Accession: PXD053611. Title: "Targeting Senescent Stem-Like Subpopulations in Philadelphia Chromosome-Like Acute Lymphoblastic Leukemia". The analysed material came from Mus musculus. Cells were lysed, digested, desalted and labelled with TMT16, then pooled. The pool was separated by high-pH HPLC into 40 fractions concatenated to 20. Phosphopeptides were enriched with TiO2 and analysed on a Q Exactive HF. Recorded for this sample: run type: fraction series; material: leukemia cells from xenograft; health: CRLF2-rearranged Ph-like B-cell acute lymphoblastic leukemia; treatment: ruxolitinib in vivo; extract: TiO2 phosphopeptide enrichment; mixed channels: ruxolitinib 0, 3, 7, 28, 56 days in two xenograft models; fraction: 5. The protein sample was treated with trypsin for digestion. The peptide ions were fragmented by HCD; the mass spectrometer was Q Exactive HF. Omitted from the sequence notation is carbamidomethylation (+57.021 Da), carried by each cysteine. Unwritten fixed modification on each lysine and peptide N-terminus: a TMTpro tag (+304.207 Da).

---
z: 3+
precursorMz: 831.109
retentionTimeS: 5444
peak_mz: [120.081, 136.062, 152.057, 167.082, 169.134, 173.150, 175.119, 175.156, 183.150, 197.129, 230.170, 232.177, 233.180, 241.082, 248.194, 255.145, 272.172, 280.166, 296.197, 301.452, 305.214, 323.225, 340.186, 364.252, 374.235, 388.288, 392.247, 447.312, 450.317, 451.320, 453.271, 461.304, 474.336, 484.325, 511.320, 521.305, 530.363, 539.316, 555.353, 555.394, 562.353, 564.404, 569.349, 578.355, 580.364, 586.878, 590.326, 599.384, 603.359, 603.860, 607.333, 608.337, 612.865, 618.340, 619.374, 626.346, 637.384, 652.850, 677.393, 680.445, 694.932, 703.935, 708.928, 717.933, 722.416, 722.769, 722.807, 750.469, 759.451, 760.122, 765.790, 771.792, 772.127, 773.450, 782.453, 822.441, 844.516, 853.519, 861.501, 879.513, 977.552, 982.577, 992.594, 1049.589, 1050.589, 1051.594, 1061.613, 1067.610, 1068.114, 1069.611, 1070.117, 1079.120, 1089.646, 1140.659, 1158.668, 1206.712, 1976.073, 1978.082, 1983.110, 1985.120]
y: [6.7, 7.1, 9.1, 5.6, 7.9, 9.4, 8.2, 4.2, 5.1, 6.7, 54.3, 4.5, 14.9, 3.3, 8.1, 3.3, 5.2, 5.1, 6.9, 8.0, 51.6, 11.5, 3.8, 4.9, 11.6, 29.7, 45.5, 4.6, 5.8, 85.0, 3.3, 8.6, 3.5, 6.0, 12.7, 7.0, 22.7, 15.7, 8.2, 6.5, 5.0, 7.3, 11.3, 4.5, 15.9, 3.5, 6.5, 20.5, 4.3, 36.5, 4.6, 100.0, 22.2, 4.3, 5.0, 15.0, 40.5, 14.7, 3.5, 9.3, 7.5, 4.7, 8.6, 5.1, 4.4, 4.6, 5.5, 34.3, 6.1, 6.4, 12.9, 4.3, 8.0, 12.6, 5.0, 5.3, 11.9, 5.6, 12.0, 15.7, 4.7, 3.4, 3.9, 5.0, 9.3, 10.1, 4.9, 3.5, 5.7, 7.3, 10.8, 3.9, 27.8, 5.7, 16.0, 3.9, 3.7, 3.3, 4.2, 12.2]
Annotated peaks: 120.081 is imm(F), 305.214 is cleaved tag, 340.186 is int. PLE, 364.252 is a1, 392.247 is b1, 451.320 is y1, 453.271 is int. PLEL, 511.320 is a2, 521.305 is b2-H2O, 530.363 is int. PK, 539.316 is b2, 562.353 is y2-H2O, 569.349 is b5-H3PO4²⁺, 580.364 is y2, 608.337 is b3-H3PO4, 618.340 is b5²⁺, 619.374 is y3-H2O, 637.384 is y3, 652.850 is b6-H3PO4²⁺, 750.469 is y4, 822.441 is b9-H3PO4²⁺, 844.516 is y10-H3PO4²⁺, 861.501 is y5-H2O, 879.513 is y5, 992.594 is y6, 1089.646 is y7, 1158.668 is y8-H3PO4
Candidate: SFS[+79.9663]PKS[+79.9663]PLELGEK (99%)
Modifications: phosphorylation on S3 and phosphorylation on S6 | Intensity explained: 49% | Cleavages seen: 10 of 12 | Protein: NGFI-A-binding protein 2 (Nab2, Q61127) | Location: 157-169 | Taxon: Mus musculus | Order not fixed by the main ion series: S3-K5